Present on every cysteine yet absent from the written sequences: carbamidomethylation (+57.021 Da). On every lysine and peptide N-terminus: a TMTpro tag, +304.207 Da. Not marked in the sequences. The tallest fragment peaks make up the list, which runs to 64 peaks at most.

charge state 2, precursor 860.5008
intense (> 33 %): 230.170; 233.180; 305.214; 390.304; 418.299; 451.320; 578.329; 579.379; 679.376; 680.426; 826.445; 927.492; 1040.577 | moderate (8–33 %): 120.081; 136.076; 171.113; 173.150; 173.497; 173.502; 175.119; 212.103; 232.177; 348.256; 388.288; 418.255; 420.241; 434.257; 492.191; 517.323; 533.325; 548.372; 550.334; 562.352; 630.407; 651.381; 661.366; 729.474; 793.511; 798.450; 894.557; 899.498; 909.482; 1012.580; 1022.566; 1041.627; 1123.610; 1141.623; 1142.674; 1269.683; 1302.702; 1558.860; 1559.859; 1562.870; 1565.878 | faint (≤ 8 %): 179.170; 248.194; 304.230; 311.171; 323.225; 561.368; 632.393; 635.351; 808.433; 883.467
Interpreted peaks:
451.320,y1 +K
579.379,y2 +Q
680.426,y3 +T
793.511,y4 +I
894.557,y5 +T
1041.627,y6 +F
1142.674,y7 +T
1302.702,y8 +C
418.299,b1 +L
578.329,b2 +C
679.376,b3 +T
826.445,b4 +F
927.492,b5 +T
1040.577,b6 +I
1141.623,b7 +T
1269.683,b8 +Q
561.368,y2-H2O
562.352,y2-NH3
661.366,b3-H2O
808.433,b4-H2O
909.482,b5-H2O
1022.566,b6-H2O
1123.610,b7-H2O
390.304,a1
550.334,a2
651.381,a3
798.450,a4
899.498,a5
1012.580,a6
120.081,Imm-F
305.214,cleaved tag
Peptide matches:
#1 LCTFTITQK (high, 99%)
Formula: C65[13C]14H132N14[15N]4O21S; Calculated monoisotopic mass: 1718.9886 Da; Error: -0.9 ppm; Explained intensity: 66%; Bond coverage: 8 of 8; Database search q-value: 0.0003; Precursor neutral mass: 1718.987 Da; Order not fixed by the main ion series: none

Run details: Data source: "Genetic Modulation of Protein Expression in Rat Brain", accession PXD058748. The material is from Rattus norvegicus. Experimental condition: material: whole brain. Digest: trypsin. The peptide ions were fragmented by HCD; the mass spectrometer was Orbitrap Fusion.